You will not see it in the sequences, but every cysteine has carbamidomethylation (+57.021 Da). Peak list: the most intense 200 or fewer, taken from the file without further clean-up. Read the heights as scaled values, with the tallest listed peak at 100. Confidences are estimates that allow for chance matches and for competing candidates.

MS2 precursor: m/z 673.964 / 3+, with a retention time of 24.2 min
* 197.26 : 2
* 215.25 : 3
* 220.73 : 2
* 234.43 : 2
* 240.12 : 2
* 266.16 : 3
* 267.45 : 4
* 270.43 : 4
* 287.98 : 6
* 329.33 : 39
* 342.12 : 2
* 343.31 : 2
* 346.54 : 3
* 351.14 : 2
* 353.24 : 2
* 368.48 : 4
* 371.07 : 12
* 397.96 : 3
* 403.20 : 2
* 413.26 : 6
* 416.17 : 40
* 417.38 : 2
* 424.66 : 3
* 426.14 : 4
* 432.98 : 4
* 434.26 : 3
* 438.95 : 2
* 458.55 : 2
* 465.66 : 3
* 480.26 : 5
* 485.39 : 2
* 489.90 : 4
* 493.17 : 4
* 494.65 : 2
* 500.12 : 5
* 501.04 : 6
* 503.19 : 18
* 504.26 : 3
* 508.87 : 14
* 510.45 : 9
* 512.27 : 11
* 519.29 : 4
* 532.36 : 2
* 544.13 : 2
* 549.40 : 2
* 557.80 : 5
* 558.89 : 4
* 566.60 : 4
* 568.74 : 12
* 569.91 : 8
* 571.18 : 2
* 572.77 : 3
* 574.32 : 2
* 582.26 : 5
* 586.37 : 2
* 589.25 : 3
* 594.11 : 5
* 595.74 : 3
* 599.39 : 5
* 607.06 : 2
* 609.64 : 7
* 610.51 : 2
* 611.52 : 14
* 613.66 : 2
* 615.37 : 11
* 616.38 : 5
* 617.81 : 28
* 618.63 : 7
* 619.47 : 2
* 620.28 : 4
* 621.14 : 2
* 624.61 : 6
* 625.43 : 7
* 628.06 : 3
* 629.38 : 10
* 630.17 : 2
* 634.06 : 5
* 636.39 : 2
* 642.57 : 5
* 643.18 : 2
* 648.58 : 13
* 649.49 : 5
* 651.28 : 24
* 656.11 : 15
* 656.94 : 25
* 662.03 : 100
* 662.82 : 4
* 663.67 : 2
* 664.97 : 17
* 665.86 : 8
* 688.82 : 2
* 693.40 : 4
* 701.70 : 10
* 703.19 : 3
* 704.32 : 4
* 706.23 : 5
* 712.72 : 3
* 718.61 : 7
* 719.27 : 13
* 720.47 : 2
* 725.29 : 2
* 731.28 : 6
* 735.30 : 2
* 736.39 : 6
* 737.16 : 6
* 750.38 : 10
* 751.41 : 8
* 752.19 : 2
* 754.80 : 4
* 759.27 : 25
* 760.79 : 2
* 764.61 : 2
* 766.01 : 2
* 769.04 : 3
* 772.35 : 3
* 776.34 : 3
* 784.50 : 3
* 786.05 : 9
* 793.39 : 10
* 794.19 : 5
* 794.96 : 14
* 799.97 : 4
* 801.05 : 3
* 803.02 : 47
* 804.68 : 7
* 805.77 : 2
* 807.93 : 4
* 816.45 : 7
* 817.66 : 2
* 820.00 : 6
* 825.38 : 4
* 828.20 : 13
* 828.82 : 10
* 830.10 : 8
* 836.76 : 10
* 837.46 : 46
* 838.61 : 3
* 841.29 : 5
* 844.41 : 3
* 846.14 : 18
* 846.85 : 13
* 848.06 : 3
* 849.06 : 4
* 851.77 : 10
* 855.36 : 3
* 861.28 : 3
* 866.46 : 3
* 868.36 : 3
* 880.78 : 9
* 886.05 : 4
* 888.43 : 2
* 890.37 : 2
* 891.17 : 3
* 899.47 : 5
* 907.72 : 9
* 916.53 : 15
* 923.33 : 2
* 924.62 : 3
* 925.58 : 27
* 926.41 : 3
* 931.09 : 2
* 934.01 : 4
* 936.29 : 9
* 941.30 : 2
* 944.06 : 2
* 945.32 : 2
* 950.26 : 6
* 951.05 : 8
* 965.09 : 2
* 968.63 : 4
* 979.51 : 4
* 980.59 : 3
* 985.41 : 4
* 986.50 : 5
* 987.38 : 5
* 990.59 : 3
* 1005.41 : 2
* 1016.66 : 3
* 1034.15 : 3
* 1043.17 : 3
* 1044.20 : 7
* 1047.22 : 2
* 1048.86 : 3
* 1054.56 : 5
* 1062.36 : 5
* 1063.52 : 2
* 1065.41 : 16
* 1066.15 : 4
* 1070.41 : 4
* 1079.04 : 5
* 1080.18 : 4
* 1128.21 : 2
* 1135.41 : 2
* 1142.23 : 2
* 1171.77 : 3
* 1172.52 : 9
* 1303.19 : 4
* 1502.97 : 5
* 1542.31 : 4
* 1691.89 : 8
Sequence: AVAEEDNGSIGEETDSSPGR [confident]
PTMs: none | Chemical formula: C79H126N24O38 | Monoisotopic mass: 2018.8665 Da | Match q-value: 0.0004 | Organism: Homo sapiens | Precursor neutral mass: 2018.870 Da | Residues the ladder does not order: A1-V2, A3-E4, D6-G8, S9-E12, P18-R20
Fragment matches:
| m/z | ion |
|---|---|
| 803.02 | b16(2+) |
| 837.46 | b17-H2O(2+) |
| 416.17 | y4 |
| 329.33 | y3 |
| 617.81 | y12(2+) |
| 925.58 | y18(2+) |
| 759.27 | b15(2+) |
| 651.28 | b13(2+) |
| 503.19 | y5 |
| 846.14 | b17(2+) |
| 916.53 | y18-H2O(2+) |
| 508.87 | y10-H2O(2+) |
| 719.27 | y7 |
| 371.07 | b4 |
| 750.38 | b15-H2O(2+) |
| 701.70 | b14(2+) |
| 880.78 | y17-H2O(2+) |
| 1172.52 | b12 |
| 500.12 | b5 |
| 504.26 | y5 M+1 |
| 720.47 | y7 M+1 |

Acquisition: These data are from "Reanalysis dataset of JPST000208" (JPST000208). The sample material stems from Homo sapiens. Recorded for this sample: material: cultured cells; health: colorectal cancer; mixed cell lines: SW480 (non-metastatic) and SW620 (metastatic). The peptides result from digestion with trypsin. The spectra were recorded on LTQ Orbitrap Velos. The fragment scans are low resolution (about ±0.5 m/z).